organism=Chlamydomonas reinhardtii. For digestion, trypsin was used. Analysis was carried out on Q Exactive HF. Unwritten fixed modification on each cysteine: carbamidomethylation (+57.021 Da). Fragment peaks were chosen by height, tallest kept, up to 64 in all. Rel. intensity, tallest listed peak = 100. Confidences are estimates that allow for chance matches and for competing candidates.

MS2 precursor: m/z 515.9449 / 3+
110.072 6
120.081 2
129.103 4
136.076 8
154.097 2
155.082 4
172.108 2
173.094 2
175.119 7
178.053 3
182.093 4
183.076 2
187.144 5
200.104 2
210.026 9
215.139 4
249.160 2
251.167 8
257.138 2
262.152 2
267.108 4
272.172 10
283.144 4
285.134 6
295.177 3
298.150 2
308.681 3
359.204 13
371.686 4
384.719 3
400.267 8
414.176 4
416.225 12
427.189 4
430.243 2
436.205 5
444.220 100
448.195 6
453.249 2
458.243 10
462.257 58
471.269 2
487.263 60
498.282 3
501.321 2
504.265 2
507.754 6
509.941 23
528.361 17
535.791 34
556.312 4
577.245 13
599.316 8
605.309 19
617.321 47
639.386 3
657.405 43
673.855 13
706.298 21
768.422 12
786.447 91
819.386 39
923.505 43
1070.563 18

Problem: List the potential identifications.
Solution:
* QAIYFHEEKKPR, 99%

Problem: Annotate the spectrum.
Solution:
| m/z | ion |
|---|---|
| 175.119 | y1+ +R |
| 272.172 | y2+ +P |
| 400.267 | y3+ +K |
| 528.361 | y4+ +K |
| 657.405 | y5+ +E |
| 786.447 | y6+ +E |
| 923.505 | y7+ +H |
| 462.257 | y7++ |
| 535.791 | y8++ +F |
| 617.321 | y9++ +Y |
| 200.104 | b2+ +QA |
| 384.719 | y6-H2O++ |
| 453.249 | y7-H2O++ |
| 182.093 | b2-H2O+ |
| 183.076 | b2-NH3+ |
| 295.177 | b3-H2O+ |
| 458.243 | b4-H2O+ |
| 605.309 | b5-H2O+ |
| 371.686 | b6-H2O++ |
| 436.205 | b7-H2O++ |
| 172.108 | a2+ |
| 509.941 | precursor-H2O+++ |
| 257.138 | FH-CO internal |
| 267.108 | HE internal |
| 285.134 | FH internal |
| 414.176 | FHE internal |
| 448.195 | YFH internal |
| 577.245 | YFHE internal |
| 110.072 | Imm-H |
| 120.081 | Imm-F |
| 136.076 | Imm-Y |

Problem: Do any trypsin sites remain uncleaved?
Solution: Missed cleavages: 1; C-terminal to K9.

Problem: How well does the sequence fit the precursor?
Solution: Compared with the calculated m/z (515.9439), the error amounts to +1.9 ppm.

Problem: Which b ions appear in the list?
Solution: b2.

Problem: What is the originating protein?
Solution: Phospholipid/glycerol acyltransferase domain-containing protein (CHLRE_05g248150v5, A0A2K3DS05), residues 163 to 174.